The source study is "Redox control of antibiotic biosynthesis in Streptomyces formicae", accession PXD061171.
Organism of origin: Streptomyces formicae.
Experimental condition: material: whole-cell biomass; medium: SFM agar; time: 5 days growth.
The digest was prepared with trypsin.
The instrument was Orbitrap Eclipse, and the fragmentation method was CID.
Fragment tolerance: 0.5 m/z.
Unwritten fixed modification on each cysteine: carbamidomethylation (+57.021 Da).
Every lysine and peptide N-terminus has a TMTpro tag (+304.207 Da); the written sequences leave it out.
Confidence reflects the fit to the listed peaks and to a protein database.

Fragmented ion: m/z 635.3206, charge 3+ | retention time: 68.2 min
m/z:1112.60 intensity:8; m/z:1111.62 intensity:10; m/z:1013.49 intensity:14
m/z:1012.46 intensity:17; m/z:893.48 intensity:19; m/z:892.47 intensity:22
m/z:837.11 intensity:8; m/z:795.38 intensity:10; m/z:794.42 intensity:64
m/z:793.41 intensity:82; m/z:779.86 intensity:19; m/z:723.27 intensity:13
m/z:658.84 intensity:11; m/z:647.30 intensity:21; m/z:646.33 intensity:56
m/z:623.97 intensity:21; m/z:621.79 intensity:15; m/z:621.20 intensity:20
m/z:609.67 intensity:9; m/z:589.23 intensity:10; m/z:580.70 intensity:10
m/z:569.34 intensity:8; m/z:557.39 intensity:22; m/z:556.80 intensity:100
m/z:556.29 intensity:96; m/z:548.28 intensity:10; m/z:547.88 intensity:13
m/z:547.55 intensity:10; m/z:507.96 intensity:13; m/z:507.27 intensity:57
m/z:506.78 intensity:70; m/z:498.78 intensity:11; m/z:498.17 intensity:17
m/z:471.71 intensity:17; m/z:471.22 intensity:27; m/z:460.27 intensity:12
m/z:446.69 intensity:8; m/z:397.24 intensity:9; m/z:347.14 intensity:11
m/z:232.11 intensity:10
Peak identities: 232.11 y2 +GR, 347.14 y3 +D, 460.27 y4 +L, 589.23 y5 +E, 646.33 y6 +G, 793.41 y7 +F, 397.24 y7++, 892.47 y8 +V, 446.69 y8++, 569.34 b2 +TY, 471.22 b6++, 1012.46 b7 +A, 506.78 b7++, 1111.62 b8 +V, 556.29 b8++, 723.27 b11++ +FGE, 779.86 b12++ +L, 837.11 b13++ +D, 647.30 y6 isotope, 1013.49 b7 isotope, 1112.60 b8 isotope
Candidate peptides:
* TYSNNGAVFGELDGR: near certain
Modified residues: only the fixed ones
Calculated mass: 1902.9396 Da
Matched intensity: 54%
Bonds covered: 9 of 14
From protein: Alpha-N-acetylglucosaminidase (KY5_2214, A0A291Q6K1)
Position in protein: 862-876
Taxon: Streptomyces formicae
Neutral mass: 1902.940 Da